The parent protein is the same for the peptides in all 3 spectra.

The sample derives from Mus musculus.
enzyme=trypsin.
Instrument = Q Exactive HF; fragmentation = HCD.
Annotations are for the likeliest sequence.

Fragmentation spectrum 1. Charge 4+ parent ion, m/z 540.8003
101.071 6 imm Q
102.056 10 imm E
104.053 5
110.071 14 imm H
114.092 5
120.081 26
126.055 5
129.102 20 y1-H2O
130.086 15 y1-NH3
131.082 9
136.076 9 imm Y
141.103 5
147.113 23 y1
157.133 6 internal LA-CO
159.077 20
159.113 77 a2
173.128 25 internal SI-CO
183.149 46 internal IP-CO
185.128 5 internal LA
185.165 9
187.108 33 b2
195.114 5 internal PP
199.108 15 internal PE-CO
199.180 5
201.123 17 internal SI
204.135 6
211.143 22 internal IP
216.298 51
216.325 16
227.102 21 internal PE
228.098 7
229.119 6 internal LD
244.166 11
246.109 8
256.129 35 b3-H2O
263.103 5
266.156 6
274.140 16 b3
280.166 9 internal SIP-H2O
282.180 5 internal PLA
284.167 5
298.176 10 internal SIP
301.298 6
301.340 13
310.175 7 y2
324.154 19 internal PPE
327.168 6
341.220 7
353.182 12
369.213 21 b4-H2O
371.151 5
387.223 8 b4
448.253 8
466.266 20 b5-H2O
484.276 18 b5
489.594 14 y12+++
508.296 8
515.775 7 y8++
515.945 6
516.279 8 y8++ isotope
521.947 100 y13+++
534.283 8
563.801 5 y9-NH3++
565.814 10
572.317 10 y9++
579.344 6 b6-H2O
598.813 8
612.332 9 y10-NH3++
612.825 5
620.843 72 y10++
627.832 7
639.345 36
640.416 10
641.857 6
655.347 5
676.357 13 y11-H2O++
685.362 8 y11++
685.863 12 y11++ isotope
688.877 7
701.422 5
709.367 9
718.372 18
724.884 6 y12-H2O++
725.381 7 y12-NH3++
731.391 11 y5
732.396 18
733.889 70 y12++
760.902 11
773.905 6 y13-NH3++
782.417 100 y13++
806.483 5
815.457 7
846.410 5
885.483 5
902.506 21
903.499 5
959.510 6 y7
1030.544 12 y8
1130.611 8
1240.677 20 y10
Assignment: SVSIPIPPEPLALDRHQYK (prob. 99%)

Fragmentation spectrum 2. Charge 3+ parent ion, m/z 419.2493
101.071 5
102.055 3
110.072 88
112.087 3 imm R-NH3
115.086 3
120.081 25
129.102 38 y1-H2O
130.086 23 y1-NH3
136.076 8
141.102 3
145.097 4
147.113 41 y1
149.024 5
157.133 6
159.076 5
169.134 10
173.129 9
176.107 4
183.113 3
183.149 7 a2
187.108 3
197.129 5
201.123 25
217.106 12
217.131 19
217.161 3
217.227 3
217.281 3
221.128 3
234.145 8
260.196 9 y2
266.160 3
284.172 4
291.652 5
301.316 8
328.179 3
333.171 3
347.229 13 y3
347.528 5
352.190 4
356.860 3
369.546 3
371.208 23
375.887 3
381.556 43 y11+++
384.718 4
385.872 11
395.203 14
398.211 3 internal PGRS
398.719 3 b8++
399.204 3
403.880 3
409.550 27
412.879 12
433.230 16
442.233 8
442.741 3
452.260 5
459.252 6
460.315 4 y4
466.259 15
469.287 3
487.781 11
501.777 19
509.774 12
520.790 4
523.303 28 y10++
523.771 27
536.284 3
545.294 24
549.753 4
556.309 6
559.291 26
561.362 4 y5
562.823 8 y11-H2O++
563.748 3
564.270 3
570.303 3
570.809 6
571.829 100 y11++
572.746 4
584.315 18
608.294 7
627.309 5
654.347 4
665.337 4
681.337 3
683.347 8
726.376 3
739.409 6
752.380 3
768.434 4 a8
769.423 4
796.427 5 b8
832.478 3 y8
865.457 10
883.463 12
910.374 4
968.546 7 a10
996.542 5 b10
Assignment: LPGRSPSTISLK (prob. 99%)

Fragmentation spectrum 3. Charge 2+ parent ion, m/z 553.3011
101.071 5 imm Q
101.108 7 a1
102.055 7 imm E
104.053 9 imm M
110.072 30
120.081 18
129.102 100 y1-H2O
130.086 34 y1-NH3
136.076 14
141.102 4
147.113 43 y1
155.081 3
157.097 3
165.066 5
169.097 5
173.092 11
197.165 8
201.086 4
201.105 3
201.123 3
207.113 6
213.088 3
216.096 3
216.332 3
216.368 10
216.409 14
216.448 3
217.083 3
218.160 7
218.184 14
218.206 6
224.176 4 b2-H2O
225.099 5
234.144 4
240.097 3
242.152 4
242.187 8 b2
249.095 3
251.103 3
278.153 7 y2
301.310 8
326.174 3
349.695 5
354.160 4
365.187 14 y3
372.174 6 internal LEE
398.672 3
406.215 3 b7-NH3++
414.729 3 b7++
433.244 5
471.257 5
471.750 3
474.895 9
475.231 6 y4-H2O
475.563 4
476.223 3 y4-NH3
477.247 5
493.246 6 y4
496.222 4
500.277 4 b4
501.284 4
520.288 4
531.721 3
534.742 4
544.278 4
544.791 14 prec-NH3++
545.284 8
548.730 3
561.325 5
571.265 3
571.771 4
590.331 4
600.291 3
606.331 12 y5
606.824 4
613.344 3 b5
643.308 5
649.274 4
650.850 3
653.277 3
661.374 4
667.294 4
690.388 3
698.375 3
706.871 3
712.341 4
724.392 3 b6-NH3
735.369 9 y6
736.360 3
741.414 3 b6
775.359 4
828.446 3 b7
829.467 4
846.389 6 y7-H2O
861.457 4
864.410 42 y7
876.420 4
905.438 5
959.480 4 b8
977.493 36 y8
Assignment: KLEELQSMK (prob. 99%)

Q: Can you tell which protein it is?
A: Protein piccolo (Pclo, Q9QYX7).